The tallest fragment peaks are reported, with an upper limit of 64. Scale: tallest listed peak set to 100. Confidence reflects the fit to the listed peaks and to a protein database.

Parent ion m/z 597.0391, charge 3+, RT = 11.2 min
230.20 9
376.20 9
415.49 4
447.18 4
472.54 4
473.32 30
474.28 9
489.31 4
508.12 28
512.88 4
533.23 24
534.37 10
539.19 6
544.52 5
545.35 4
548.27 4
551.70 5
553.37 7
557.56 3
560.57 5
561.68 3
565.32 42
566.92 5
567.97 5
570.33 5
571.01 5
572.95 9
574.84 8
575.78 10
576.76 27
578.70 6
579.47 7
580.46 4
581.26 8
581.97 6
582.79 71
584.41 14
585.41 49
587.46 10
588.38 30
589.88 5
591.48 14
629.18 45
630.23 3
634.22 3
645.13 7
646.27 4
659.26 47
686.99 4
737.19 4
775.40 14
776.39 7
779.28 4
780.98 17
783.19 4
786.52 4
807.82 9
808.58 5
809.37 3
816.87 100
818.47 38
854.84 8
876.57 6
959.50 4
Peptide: (+229.16)-STDIEAIK(+229.16)PK(+229.16), probability 99%
Monoisotopic mass: 1788.0965 Da | Error: -0.6 ppm | Bonds covered: 5 of 9 | Taxon: Mus musculus | Observed mass: 1788.095 Da
Explained peaks:
376.20 y1
473.32 y2
508.12 y5++
629.18 y7++
533.23 b3
775.40 b5
959.50 b7
659.26 b8++
474.28 y2 M+1
534.37 b3 M+1
776.39 b5 M+1

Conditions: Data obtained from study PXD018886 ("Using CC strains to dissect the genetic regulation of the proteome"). The sample was prepared from Mus musculus. Sample details: material: liver; strain: Collaborative Cross inbred strains (mixed); mixed: 10 Collaborative Cross mice of both sexes plus pooled reference channel. Protease for the digest: trypsin. Note that the data were acquired on Orbitrap Fusion Lumos with CID fragmentation. Fragment m/z values are accurate only to about 0.5.